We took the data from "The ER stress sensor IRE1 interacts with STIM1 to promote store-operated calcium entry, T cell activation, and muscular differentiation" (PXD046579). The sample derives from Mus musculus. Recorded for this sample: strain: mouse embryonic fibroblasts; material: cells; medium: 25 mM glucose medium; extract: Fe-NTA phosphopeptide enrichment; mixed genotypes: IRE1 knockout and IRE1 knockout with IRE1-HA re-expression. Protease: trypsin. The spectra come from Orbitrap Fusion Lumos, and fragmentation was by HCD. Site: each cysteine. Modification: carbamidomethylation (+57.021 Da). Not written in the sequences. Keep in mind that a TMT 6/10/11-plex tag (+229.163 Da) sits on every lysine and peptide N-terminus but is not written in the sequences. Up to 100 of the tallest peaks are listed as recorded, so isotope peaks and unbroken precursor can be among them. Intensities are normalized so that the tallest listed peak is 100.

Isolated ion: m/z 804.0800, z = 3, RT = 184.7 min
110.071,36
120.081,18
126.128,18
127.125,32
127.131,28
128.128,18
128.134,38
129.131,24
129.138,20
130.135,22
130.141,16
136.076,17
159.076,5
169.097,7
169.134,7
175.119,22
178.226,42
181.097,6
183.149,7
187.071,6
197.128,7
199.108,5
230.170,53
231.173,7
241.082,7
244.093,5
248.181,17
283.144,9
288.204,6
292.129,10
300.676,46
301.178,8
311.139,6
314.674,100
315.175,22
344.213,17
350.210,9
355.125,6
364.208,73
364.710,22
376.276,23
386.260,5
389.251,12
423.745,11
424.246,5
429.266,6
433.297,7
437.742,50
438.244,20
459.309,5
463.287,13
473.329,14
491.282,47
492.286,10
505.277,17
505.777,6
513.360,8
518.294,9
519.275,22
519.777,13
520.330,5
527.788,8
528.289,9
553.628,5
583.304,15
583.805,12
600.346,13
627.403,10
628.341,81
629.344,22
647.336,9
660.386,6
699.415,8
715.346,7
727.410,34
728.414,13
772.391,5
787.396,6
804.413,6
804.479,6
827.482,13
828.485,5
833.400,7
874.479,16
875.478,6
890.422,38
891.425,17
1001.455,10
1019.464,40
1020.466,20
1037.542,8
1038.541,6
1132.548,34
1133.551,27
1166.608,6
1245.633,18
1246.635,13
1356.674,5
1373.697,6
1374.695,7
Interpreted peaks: y1 +R at 175.119, y2 +L at 288.204, y3 +T at 389.251, y4 +E at 518.294, y5 +E at 647.336, y7 +GE at 833.400, y8 +G at 890.422, y9 +E at 1019.464, y10 +L at 1132.548, y11 +L at 1245.633, y12 +Q at 1373.697, b1 +N at 344.213, b2 +F at 491.282, b3 +H at 628.341, b3++ at 314.674, b4 +V at 727.410, b4++ at 364.208, b5 +F at 874.479, b5++ at 437.742, b6 +Y at 1037.542, b6++ at 519.275, b7++ +Q at 583.304, y9-H2O at 1001.455, y12-NH3 at 1356.674, a2 at 463.287, a3 at 600.346, a4 at 699.415, int(EG-CO) at 159.076, int(EG) at 187.071, int(EGG) at 244.093, int(FY-CO) at 283.144, int(YQ) at 292.129, int(FY) at 311.139, imm(H) at 110.071, imm(F) at 120.081, imm(Y) at 136.076, intact tag at 230.170, reporter ion at 126.128, reporter ion at 127.125, reporter ion at 127.131, reporter ion at 128.128, reporter ion at 128.134, reporter ion at 129.131, reporter ion at 129.138, reporter ion at 130.135, reporter ion at 130.141, intact tag isotope at 231.173, b3++ isotope at 315.175, b4++ isotope at 364.710, b5++ isotope at 438.244, b2 isotope at 492.286, b6++ isotope at 519.777, b7++ isotope at 583.805, b3 isotope at 629.344, b4 isotope at 728.414, b5 isotope at 875.478, y8 isotope at 891.425, y9 isotope at 1020.466, b6 isotope at 1038.541, y10 isotope at 1133.551, y11 isotope at 1246.635, y12 isotope at 1374.695
Best match: NFHVFYQLLEGGEEETLR
ID confidence: high, 99%
Calculated mass: 2409.2168 Da
Explained intensity: 78%
Bond coverage: 16 of 17
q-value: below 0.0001
Protein's organism: Mus musculus
Precursor neutral mass: 2409.218 Da
Order not shown by the fragments: G12-E13